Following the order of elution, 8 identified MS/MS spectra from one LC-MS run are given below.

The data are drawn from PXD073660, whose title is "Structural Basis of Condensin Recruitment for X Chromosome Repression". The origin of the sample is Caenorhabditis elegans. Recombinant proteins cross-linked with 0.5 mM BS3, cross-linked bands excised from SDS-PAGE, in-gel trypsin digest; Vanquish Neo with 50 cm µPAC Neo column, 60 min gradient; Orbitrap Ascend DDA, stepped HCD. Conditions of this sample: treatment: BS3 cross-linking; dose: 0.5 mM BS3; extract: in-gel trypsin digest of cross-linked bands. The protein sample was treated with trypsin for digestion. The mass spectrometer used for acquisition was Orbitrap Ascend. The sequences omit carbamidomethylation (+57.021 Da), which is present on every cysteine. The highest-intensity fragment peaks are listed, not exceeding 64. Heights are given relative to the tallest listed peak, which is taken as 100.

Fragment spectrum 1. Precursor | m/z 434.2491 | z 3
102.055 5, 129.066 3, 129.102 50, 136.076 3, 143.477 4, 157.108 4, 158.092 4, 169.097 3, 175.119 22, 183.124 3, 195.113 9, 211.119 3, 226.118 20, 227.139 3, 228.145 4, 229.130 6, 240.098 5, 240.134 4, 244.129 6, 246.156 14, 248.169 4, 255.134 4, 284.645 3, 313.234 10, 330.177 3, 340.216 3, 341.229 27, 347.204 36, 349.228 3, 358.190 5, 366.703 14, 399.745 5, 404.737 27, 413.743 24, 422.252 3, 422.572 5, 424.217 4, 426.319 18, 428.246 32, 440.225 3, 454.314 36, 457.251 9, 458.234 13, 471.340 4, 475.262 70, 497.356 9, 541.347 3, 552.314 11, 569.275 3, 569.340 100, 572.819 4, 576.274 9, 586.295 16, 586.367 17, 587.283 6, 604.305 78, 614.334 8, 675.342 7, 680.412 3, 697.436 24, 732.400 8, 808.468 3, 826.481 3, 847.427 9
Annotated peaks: imm. E at 102.055, y1-H2O at 157.108, y1-NH3 at 158.092, y1 at 175.119, b2-NH3 at 211.119, b2 at 228.145, y2-NH3 at 229.130, internal DK at 244.129, y2 at 246.156, a3 at 313.234, y3-NH3 at 330.177, b6-H2O++ at 340.216, b3 at 341.229, y3 at 347.204, y6-NH3++ at 358.190, y6++ at 366.703, b7-H2O++ at 404.737, b7++ at 413.743, y7++ at 424.217, a4 at 426.319, parent-H2O+++ at 428.246, b4 at 454.314, y4-H2O at 457.251, y4-NH3 at 458.234, y4 at 475.262, a5 at 541.347, b5-NH3 at 552.314, b5 at 569.340, y10++ at 572.819, y5-H2O at 586.295, y5-NH3 at 587.283, y5 at 604.305, b6-NH3 at 680.412, b6 at 697.436, y6 at 732.400, b7-H2O at 808.468, b7 at 826.481, y7 at 847.427
What it could be:
1. RALLDKEQTAR (confidence 0.99)
Matched intensity: 78%
Order not shown by the fragments: none

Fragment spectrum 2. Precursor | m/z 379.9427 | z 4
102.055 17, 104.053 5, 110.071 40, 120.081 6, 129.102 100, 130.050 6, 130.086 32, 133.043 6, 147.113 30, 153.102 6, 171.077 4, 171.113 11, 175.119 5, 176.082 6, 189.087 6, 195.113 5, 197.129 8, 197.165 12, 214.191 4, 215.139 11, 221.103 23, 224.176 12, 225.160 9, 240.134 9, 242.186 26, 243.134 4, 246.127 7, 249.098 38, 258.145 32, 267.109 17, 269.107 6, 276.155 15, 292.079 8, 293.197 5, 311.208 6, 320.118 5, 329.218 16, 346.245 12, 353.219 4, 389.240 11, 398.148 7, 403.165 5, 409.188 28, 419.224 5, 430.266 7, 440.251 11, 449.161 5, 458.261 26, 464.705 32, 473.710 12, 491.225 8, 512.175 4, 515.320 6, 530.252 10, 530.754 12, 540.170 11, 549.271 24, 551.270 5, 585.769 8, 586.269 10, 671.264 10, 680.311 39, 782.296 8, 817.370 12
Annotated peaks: imm. E at 102.055, imm. M at 104.053, imm. H at 110.071, y1-H2O at 129.102, y1-NH3 at 130.086, imm. C(cam) at 133.043, y1 at 147.113, a2 at 214.191, internal EL-CO at 215.139, b2-H2O at 224.176, b2-NH3 at 225.160, b2 at 242.186, internal EL at 243.134, internal EH-H2O at 249.098, y2-H2O at 258.145, internal EH at 267.109, internal HM at 269.107, y2 at 276.155, internal MC at 292.079, b3-H2O at 311.208, b3 at 329.218, y3 at 389.240, internal EHM at 398.148, internal CLE at 403.165, y6++ at 409.188, b7++ at 419.224, a4 at 430.266, b4-H2O at 440.251, b4 at 458.261, y7-H2O++ at 464.705, y7++ at 473.710, y8++ at 530.252, y8++ isotope at 530.754, y4 at 549.271, y9-H2O++ at 585.769, y9-H2O++ isotope at 586.269, y5 at 680.311, y6 at 817.370
What it could be:
1. KLSELEHMCLEK (confidence 0.99)
Matched intensity: 78%
Order not shown by the fragments: K1-L2

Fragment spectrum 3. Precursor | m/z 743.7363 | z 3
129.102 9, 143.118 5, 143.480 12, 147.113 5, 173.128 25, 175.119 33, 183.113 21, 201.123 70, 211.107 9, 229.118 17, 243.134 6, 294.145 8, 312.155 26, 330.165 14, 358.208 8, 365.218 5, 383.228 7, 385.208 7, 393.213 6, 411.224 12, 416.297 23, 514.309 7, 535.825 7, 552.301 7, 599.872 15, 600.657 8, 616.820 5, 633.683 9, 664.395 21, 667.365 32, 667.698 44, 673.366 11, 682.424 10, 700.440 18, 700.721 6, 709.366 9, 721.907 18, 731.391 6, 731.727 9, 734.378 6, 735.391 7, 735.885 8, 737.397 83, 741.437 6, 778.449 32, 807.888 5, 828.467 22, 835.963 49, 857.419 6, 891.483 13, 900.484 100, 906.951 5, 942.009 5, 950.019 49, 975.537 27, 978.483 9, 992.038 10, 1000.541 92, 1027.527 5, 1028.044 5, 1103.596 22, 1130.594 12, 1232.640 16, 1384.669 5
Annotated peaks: y1-H2O at 129.102, y1 at 147.113, y3 at 358.208, y4 at 514.309, y9++ at 552.301, y10++ at 616.820, y11++ at 673.366, y13-H2O++ at 735.391, b13-H2O++ at 735.885, y6 at 741.437, y7 at 828.467, y8 at 975.537, y9 at 1103.596, y10 at 1232.640
What it could be:
1. CLNVRVAALEQFSNLRPNK (confidence 0.90)
Matched intensity: 14%
Order not shown by the fragments: C1-A8, N14-L15, P17-N18

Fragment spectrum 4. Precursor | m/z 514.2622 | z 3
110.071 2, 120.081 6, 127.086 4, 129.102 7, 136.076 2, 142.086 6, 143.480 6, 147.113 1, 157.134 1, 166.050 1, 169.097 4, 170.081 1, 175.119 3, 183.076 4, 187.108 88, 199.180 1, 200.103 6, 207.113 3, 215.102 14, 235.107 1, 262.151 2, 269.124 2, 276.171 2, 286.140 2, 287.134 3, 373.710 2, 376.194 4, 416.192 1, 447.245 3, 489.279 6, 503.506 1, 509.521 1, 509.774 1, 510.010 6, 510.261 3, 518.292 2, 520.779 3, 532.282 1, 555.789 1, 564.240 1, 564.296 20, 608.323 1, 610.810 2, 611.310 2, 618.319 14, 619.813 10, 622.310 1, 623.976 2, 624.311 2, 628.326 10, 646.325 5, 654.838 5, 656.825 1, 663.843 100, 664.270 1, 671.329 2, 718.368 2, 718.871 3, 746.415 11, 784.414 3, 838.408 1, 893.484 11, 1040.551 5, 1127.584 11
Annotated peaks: imm. F at 120.081, y1 at 175.119, a2 at 187.108, internal AQ at 200.103, internal SF-CO at 207.113, b2 at 215.102, internal SF at 235.107, y2 at 262.151, internal AQS-H2O at 269.124, internal FK at 276.171, b3 at 286.140, internal AQS at 287.134, y6++ at 373.710, y3 at 376.194, y7++ at 447.245, y4 at 489.279, y8++ at 520.779, y9++ at 564.296, y5 at 618.319, y10-NH3++ at 619.813, y10++ at 628.326, y11-H2O++ at 654.838, y11++ at 663.843, y6 at 746.415, y7 at 893.484, y8 at 1040.551, y9 at 1127.584
What it could be:
1. DVAQSFFKELNSR (confidence 0.99)
Matched intensity: 80%
Order not shown by the fragments: D1-V2

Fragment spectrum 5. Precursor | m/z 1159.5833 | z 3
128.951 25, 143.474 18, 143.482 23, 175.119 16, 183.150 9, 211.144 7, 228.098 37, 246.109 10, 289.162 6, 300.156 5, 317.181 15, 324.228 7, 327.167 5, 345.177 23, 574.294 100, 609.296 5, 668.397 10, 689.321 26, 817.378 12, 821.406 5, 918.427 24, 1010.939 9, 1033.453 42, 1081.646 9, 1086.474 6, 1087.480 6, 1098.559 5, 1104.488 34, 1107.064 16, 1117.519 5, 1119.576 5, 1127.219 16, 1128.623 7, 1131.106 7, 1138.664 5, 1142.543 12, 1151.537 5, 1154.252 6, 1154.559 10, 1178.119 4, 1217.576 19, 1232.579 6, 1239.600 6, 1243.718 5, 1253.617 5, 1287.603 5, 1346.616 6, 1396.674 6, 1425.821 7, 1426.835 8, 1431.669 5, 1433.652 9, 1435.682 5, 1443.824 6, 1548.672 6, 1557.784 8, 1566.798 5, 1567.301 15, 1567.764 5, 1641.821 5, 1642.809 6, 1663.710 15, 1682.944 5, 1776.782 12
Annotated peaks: y1 at 175.119, internal PI-CO at 183.150, internal PI at 211.144, internal SSA-H2O at 228.098, internal SSA at 246.109, y2 at 289.162, internal LAD at 300.156, internal TKS at 317.181, internal PII at 324.228, internal SSAV at 345.177, y5 at 574.294, y11++ at 609.296, y6 at 689.321, y7 at 817.378, y8 at 918.427, y9 at 1033.453, y10-H2O at 1086.474, y10-H2O isotope at 1087.480, y10 at 1104.488, y21++ at 1117.519, b11-H2O at 1138.664, b23-H2O++ at 1178.119, y11 at 1217.576, b12 at 1243.718, y12 at 1346.616, b14-H2O at 1425.821, b14-H2O isotope at 1426.835, y13 at 1433.652, b14 at 1443.824, y14 at 1548.672, b32-H2O++ at 1642.809, y15 at 1663.710, b17-H2O at 1682.944, y16 at 1776.782
What it could be:
1. MKSSAVPIITKSTVGSILDDSELADTQDPSTNR (confidence 0.99)
Matched intensity: 65%
Order not shown by the fragments: M1-S12, T13-V14, G15-I17, P29-T31

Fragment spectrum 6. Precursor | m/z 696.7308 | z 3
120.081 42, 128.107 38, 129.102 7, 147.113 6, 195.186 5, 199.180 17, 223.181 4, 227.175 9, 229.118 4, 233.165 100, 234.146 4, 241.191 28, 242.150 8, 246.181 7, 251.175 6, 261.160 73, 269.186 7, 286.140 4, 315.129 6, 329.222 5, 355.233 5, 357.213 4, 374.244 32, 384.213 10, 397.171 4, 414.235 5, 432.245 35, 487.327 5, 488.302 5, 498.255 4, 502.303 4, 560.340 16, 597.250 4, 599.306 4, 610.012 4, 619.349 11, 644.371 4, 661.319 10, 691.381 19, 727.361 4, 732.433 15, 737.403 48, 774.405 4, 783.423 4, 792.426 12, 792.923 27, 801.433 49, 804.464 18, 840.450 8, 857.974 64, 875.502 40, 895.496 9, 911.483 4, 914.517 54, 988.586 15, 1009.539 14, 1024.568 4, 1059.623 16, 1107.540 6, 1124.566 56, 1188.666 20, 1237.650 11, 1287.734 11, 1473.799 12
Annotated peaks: imm. F at 120.081, y1-H2O at 129.102, y1 at 147.113, internal LI-CO at 199.180, internal LI at 227.175, internal EV at 229.118, a2 at 233.165, y2 at 234.146, internal LQ at 242.150, b2 at 261.160, internal GEV at 286.140, internal QGE at 315.129, internal ILQ at 355.233, b3 at 374.244, y4-H2O at 414.235, y4 at 432.245, b4 at 487.327, y5 at 560.340, y17+++ at 610.012, y12++ at 644.371, y6 at 691.381, y14++ at 737.403, y15-H2O++ at 792.426, y15-NH3++ at 792.923, y15++ at 801.433, y7 at 804.464, y16++ at 857.974, y8 at 875.502, y17++ at 914.517, y9 at 988.586, y10 at 1059.623, y11 at 1188.666, y12 at 1287.734, y14 at 1473.799
What it could be:
1. FLILQGEVEAIALMKPTSK (confidence 0.99)
Matched intensity: 73%
Order not shown by the fragments: F1-L2, G6-E7, P16-T17

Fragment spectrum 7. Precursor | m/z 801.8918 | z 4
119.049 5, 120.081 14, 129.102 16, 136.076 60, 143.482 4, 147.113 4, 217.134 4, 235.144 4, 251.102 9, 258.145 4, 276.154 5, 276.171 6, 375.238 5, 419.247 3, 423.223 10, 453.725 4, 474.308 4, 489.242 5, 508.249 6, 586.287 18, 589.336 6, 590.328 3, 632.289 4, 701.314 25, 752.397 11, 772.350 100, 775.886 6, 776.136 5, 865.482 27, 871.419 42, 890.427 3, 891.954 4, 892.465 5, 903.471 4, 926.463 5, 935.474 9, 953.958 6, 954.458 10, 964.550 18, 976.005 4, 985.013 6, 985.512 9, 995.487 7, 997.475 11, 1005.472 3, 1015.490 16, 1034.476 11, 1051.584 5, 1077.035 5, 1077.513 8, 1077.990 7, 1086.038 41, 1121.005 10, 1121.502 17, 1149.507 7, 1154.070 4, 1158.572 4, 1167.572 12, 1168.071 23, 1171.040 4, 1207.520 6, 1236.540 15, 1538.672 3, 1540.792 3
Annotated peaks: imm. F at 120.081, y1-H2O at 129.102, imm. Y at 136.076, y1 at 147.113, y2-H2O at 258.145, y2 at 276.154, b2 at 276.171, b3 at 375.238, y3 at 423.223, b4 at 474.308, y4 at 586.287, b5 at 589.336, y5 at 701.314, b6 at 752.397, y6 at 772.350, b7 at 865.482, y7 at 871.419, b16++ at 891.954, b17-H2O++ at 926.463, b17++ at 935.474, y17++ at 953.958, y17++ isotope at 954.458, b8 at 964.550, b18-H2O++ at 976.005, b18++ at 985.013, b18++ isotope at 985.512, y18++ at 997.475, y8 at 1034.476, b9 at 1051.584, b20-H2O++ at 1077.035, b20++ at 1086.038, y20++ at 1121.005, y20++ isotope at 1121.502, y9 at 1149.507, b21-H2O++ at 1158.572, b21++ at 1167.572, b21++ isotope at 1168.071, y10 at 1236.540
What it could be:
1. FKVVDYLVSCSGALKDSVSDYVADYFEK (confidence 0.99)
Matched intensity: 81%
Order not shown by the fragments: F1-K2, G12-D16

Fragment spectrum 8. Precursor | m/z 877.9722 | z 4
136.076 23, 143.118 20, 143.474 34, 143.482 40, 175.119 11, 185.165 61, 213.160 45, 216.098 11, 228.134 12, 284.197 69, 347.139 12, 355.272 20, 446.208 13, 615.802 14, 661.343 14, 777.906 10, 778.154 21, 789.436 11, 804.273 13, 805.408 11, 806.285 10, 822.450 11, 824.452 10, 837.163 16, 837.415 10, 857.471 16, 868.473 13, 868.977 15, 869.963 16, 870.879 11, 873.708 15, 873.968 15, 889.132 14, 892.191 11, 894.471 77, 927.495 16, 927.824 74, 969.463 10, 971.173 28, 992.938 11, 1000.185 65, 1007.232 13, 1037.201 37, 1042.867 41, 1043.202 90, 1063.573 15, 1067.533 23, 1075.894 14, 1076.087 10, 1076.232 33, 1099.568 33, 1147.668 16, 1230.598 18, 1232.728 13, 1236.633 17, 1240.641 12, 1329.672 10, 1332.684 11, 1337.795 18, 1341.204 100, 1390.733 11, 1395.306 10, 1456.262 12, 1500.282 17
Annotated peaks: imm. Y at 136.076, y1 at 175.119, a2 at 185.165, b2 at 213.160, internal QS at 216.098, internal VQ at 228.134, b3 at 284.197, internal QSM at 347.139, internal VQSM at 446.208, y9++ at 615.802, y5 at 661.343, y6 at 789.436, parent-NH3++++ at 873.708, y22+++ at 894.471, y23+++ at 927.495, y24+++ at 971.173, y25+++ at 1000.185, y26+++ at 1042.867, y26+++ isotope at 1043.202, y17++ at 1063.573, y8 at 1067.533, y27+++ at 1075.894, y27+++ isotope at 1076.232, y28+++ at 1099.568, y9 at 1230.598, y10 at 1329.672, y22-NH3++ at 1332.684, y22++ at 1341.204, y23++ at 1390.733, y24++ at 1456.262
What it could be:
1. LVAVQSMVPLETDVRLLSDIVYYDKCLNVR (confidence 0.90)
Matched intensity: 60%
Order not shown by the fragments: L1-V2, P9-D13, V14-I20, Y23-D24, C26-V29